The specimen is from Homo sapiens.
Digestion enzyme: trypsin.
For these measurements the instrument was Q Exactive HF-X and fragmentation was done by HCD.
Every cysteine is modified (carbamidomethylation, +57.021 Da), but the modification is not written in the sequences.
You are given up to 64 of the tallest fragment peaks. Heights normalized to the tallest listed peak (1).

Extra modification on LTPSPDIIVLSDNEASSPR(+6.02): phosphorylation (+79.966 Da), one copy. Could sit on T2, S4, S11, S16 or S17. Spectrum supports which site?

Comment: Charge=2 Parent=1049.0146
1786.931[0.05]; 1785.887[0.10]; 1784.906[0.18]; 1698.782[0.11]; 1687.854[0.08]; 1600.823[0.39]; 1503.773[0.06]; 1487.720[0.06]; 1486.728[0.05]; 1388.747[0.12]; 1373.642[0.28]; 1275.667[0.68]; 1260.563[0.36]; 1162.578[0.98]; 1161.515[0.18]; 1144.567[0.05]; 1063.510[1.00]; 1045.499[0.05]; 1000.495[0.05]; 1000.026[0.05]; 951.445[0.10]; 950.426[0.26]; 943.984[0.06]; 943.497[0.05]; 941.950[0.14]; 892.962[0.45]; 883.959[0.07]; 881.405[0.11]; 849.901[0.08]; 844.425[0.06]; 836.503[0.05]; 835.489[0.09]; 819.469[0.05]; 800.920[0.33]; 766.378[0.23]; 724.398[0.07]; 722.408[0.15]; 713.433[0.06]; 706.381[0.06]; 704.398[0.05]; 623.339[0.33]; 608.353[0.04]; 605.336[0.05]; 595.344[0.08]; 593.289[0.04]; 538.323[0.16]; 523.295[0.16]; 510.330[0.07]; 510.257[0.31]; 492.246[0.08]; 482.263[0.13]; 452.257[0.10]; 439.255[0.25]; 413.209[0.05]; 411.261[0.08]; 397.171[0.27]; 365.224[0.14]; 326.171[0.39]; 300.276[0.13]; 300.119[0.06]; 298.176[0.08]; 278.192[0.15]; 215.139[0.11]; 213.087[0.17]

The ions y5 at 523.295, y7 at 766.378 and y8 at 881.405 fit S11 and not S16. Placement on S11 fits y3 at 365.224, y5 at 523.295 and y7 at 766.378; placement on S17 does not. What is seen for y15 2+ at 849.901, y11 at 1260.563 and y12 at 1373.642 fits S11 and does not fit S4. Position of the modification: S11. Written out: LTPSPDIIVLS(+79.97)DNEASSPR(+6.02).

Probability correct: 99%
Peak identities:
mz,ion
213.087,int PD
215.139,b2
278.192,y2
300.119,int SPD
326.171,int PDI
365.224,y3
397.171,int PSPD
439.255,int PDII
452.257,y4
510.257,int PSPDI
523.295,y5
538.323,int PDIIV
593.289,b6-H2O
623.339,int PSPDII
706.381,b7-H2O
724.398,b7
766.378,y7
800.920,y15-H3PO4 2+
819.469,b8-H2O
844.425,y16-H3PO4 2+
849.901,y15 2+
881.405,y8
892.962,y17-H3PO4 2+
941.950,y17 2+
943.497,y18-H3PO4 2+
950.426,y9-H3PO4
1000.026,prec-H3PO4 2+
1063.510,y10-H3PO4
1162.578,y11-H3PO4
1260.563,y11
1275.667,y12-H3PO4
1373.642,y12
1388.747,y13-H3PO4
1486.728,y13
1487.720,y13 13C
1503.773,y14-H3PO4
1600.823,y15-H3PO4
1687.854,y16-H3PO4
1784.906,y17-H3PO4